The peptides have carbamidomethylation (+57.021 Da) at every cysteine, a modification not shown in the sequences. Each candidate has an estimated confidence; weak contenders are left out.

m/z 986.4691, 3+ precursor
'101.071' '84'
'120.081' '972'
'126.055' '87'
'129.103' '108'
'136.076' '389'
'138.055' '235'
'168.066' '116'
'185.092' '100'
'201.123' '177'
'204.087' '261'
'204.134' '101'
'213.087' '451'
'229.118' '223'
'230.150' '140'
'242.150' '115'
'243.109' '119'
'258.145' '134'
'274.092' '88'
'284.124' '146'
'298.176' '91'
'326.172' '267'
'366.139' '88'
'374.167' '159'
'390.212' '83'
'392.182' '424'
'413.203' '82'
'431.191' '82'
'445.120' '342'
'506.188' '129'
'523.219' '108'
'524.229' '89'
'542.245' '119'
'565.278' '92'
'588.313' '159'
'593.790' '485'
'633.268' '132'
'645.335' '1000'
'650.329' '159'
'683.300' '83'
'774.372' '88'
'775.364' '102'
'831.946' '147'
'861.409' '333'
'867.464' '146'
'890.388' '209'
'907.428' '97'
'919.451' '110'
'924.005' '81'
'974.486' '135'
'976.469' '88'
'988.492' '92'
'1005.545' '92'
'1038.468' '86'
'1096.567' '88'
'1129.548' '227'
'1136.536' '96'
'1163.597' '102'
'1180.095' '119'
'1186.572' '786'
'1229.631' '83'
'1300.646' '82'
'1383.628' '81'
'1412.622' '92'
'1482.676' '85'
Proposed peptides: unidentified
Precursor neutral mass: 2956.385 Da

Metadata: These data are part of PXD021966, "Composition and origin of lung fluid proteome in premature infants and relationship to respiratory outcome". Sample species: Homo sapiens. Sample details: material: blood plasma; clinical group: intubated premature infant with lung injury. The protein sample was treated with trypsin for digestion. Peptides were fragmented with HCD and the spectra were recorded on Q Exactive.